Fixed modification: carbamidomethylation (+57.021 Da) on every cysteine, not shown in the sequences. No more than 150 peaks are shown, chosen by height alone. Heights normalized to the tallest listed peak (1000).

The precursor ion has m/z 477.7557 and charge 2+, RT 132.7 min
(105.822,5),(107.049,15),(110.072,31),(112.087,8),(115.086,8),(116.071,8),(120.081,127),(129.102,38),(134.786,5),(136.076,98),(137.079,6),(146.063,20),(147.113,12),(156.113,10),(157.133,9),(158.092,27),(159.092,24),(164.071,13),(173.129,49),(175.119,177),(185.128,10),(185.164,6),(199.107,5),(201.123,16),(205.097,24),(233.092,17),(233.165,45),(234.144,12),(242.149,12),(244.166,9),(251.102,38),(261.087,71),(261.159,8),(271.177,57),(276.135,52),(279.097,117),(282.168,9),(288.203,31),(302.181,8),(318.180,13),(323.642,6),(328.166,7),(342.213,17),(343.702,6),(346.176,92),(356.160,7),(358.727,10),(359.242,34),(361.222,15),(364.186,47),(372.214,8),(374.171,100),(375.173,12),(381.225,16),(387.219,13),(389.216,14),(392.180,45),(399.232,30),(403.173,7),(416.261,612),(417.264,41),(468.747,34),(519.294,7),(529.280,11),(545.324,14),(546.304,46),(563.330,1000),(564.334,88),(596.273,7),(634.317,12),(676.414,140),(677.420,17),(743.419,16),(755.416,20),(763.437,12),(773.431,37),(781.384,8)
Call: [Formyl]-YSLFGALR
ID confidence: 50%
Other candidates: YS[Formyl]LFGALR 35%
The peaks do not settle the modification site.
Peak annotations, assuming the first:
y1 175.119
y2 288.203
y3 359.242
y4 416.261
y5 563.330
y5 2+ 282.168
y6 676.414
b2 279.097
b3 392.180
b5 596.273
y1-NH3 158.092
y2-NH3 271.177
y3-NH3 342.213
y4-NH3 399.232
y5-NH3 546.304
b2-H2O 261.087
b3-H2O 374.171
a1 164.071
a2 251.102
a3 364.186
p-H2O 2+ 468.747
AL-CO internal 157.133
SL-CO internal 173.129
AL internal 185.128
SL internal 201.123
FG internal 205.097
LF-CO internal 233.165
GAL internal 242.149
LF internal 261.159
FGA internal 276.135
LFG internal 318.180
LFGA internal 389.216
Imm-R-NH3 112.087
Imm-F 120.081
Imm-Y 136.076
Imm-Y isotope 137.079
b3-H2O isotope 375.173
y4 isotope 417.264
y5 isotope 564.334
y6 isotope 677.420

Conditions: The sample was taken from Mus musculus. Conditions of this sample: genotype: wild type; material: heart; extract: integral membrane fraction (carbonate-extracted); time: adult. The peptides come from proteins digested with trypsin.